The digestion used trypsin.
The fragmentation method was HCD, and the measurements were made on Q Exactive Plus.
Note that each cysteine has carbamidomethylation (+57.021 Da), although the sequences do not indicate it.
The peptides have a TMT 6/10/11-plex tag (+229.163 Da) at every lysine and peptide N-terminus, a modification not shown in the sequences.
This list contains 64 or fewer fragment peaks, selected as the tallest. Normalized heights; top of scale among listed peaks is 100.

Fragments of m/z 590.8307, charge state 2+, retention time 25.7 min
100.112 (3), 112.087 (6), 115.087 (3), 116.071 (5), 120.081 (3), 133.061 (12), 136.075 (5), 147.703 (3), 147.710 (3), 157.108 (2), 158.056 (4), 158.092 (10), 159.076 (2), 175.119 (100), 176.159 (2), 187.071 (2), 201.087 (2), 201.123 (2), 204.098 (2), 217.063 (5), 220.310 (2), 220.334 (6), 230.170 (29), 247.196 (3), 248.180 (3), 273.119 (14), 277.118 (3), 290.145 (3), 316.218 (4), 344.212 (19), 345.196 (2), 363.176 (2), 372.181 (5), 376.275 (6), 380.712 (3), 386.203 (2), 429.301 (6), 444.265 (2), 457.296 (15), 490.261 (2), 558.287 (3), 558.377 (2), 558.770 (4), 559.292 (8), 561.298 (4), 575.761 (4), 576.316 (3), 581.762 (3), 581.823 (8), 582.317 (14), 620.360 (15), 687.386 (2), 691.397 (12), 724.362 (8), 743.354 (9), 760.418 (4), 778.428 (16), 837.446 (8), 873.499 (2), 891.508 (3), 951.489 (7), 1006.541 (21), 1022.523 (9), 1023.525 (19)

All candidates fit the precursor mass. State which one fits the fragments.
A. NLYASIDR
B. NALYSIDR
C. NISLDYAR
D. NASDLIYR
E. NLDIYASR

A fits best. Series b and y, matched ions: 13 for A, 9 for B, 6 for C, 4 for D and 6 for E.

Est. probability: 99%
Ions assigned:
y1: 175.119
whole tag: 230.170
b7: 1006.541
b1: 344.212
b5: 778.428
b2: 457.296
b3: 620.360
precursor-NH3++: 582.317
y2-NH3: 273.119
b4: 691.397
y1-NH3: 158.092
y6: 724.362
precursor-H2O++: 581.823
y7: 837.446
a2: 429.301
imm. R-NH3: 112.087
imm. Y: 136.075
b5-H2O: 760.418
y5: 561.298
a1: 316.218
b6: 891.508
y2: 290.145
y1-H2O: 157.108
y3-NH3: 386.203
SI internal: 201.123
b6-H2O: 873.499
AS internal: 159.076
y4: 490.261